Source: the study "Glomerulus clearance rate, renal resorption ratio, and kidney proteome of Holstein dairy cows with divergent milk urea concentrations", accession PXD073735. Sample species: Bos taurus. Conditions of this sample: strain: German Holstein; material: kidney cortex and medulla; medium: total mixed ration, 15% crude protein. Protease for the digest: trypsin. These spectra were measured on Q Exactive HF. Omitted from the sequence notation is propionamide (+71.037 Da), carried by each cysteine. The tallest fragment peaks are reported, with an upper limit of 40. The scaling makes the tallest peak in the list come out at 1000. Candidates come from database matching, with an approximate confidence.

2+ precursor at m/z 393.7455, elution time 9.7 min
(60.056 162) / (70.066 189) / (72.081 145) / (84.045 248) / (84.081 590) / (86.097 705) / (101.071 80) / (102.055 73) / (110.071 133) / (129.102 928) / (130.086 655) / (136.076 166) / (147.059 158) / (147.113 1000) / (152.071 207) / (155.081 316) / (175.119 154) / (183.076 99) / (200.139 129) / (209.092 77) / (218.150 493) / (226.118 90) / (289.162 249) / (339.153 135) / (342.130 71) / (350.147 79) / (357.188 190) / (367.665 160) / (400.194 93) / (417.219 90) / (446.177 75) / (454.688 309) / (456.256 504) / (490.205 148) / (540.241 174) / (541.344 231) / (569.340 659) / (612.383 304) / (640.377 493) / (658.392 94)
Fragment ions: y1 147.113, y2 218.150, b3 357.188, b4 456.256, b5 569.340, b6 640.377, y1-18 129.102, y1-17 130.086, y2-18 200.139, a5 541.344, a6 612.383, Imm-V 72.081, Imm-E-18 84.045, Imm-K-17 84.081, Imm-L/I 86.097, Imm-E 102.055
Peptide: RAEVLAK - very likely
Modified residues: none | Calculated mass: 785.4759 Da | Cleavages seen: 4 of 6